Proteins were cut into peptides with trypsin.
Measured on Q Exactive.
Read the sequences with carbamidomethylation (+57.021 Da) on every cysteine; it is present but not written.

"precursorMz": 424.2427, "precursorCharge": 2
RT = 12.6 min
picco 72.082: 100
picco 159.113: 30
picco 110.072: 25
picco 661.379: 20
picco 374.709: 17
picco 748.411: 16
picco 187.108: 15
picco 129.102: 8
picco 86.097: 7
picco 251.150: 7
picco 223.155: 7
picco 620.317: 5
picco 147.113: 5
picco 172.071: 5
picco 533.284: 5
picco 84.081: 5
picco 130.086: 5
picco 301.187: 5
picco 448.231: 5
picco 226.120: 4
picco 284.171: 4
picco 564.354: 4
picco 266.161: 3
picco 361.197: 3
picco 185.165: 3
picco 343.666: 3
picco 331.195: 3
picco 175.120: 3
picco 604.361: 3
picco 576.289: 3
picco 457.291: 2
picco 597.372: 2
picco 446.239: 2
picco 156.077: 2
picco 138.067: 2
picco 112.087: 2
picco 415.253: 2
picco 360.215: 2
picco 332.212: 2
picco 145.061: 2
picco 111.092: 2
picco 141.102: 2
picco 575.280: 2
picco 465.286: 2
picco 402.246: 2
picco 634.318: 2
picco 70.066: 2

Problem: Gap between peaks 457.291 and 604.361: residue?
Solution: The difference is 147.070, which corresponds to phenylalanine (F), residue mass 147.068.

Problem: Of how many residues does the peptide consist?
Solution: The peptide is 8 residues long.

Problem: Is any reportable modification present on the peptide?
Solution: No reportable modification.

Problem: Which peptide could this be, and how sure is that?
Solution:
1. VSGFRPGK | 99%

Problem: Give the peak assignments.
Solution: y1 at 147.113; y3 at 301.187; y4 at 457.291; y5 at 604.361; y6 at 661.379; y6²⁺ at 331.195; y7 at 748.411; y7²⁺ at 374.709; b2 at 187.108; y1-H2O at 129.102; y1-NH3 at 130.086; b3-H2O at 226.120; a2 at 159.113; internal SG at 145.061; internal GFR at 361.197; internal SGFR at 448.231; immonium P at 70.066; immonium V at 72.082; immonium K-NH3 at 84.081; immonium R-NH3 at 112.087

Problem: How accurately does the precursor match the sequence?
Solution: -0.4 ppm, based on a calculated m/z of 424.2429.

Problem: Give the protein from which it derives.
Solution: Trigger factor (tig, Q0RPH4), residues 41 to 48.

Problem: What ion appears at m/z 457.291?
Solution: m/z 457.291 is labelled y4, which refers to the last 4 residues (RPGK), charge 1+.

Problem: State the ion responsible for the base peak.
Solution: At m/z 72.082: immonium V, corresponding to the immonium ion of valine.